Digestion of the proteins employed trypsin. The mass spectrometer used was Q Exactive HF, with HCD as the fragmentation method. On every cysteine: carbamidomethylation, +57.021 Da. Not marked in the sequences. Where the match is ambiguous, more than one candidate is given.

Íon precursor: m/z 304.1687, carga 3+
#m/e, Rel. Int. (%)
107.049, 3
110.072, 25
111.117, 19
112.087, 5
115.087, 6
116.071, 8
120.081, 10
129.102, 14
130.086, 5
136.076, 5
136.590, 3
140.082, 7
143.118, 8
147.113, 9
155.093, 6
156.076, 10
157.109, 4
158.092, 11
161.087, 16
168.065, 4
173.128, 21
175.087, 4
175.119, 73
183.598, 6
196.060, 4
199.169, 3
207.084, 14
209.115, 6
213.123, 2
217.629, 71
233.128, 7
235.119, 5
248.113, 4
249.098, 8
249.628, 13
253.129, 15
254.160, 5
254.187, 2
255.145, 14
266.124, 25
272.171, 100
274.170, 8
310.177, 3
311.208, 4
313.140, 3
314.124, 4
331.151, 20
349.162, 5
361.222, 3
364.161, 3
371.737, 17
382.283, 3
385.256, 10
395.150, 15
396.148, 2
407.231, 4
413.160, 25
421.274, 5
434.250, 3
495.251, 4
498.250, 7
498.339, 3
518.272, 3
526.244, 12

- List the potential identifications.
  HQM(ox)ILPR
ID confidence: 98%

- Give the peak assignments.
  110.072 (imm H); 112.087 (imm R-NH3); 136.590 (y2(2+)); 157.109 (y1-H2O); 158.092 (y1-NH3); 175.119 (y1); 207.084 (b3(2+)); 248.113 (b2-H2O); 249.098 (b2-NH3); 254.160 (y2-H2O); 255.145 (y2-NH3); 266.124 (b2); 272.171 (y2); 349.162 (b3-CH4SO); 385.256 (y3); 395.150 (b3-H2O); 413.160 (b3); 498.250 (a4); 498.339 (y4); 526.244 (b4)

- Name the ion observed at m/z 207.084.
  Peak m/z 207.084 -> b3(2+): the first 3 residues (HQM), charge 2+.

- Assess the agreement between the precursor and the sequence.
  With a calculated m/z of 304.1691, the error comes to -1.3 ppm.

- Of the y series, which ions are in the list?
  y1, y2, y3 and y4.

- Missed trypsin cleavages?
  Count: 0.